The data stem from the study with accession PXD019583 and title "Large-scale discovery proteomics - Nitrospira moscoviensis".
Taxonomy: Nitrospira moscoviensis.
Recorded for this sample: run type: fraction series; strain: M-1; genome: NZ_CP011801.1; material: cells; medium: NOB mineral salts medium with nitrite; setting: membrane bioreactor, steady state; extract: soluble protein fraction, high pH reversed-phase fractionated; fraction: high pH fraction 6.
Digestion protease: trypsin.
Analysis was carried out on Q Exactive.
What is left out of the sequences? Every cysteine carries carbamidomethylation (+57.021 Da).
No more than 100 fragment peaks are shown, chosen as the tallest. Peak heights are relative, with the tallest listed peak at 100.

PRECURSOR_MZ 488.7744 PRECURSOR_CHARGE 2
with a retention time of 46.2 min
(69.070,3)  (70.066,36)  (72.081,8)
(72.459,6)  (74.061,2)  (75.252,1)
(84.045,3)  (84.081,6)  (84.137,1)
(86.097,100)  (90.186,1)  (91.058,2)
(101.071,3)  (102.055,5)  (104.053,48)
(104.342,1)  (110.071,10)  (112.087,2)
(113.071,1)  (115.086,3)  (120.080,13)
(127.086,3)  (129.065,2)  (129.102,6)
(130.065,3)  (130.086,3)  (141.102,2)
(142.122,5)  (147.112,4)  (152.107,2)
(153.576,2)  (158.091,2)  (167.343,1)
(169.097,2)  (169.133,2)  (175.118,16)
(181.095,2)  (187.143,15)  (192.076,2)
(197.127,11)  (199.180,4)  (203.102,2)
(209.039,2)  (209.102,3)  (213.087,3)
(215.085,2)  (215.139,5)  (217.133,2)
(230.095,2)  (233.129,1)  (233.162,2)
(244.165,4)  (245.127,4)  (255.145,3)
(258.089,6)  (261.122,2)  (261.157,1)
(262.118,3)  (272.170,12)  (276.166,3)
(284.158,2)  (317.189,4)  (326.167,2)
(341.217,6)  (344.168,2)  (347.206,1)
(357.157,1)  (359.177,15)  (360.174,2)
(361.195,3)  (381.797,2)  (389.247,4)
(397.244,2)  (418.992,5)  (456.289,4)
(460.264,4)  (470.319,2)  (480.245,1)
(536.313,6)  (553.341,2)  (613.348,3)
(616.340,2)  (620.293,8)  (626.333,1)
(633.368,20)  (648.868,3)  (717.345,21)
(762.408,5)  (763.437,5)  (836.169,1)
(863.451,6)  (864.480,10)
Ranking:
#1 ITEPFLTR (secure, 99%)
Modified residues: none
Monoisotopic mass: 975.5389 Da
Intensity explained: 48%
Backbone bonds with an ion: 7 of 7
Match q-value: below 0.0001
Observed mass: 975.534 Da
Annotation: y1 at 175.118, y2 at 276.166, y3 at 389.247, y4 at 536.313, y5 at 633.368, y5²⁺ at 317.189, y6 at 762.408, y7 at 863.451, b2 at 215.139, y1-NH3 at 158.091, y5-NH3 at 616.340, b2-H2O at 197.127, b3-H2O at 326.167, a2 at 187.143, int(PF-CO) at 217.133, int(FL-CO) at 233.162, int(PF) at 245.127, int(FL) at 261.157, imm. P at 70.066, imm. T at 74.061, imm. E-H2O at 84.045, imm. L/I at 86.097, imm. E at 102.055, imm. R-NH3 at 112.087, imm. F at 120.080
Likely interfering peptide: AGMPCVWR (2+), giving b2 at 129.065, b4 at 357.157, y2 at 361.195, y3 at 460.264, y4 at 620.293, y5 at 717.345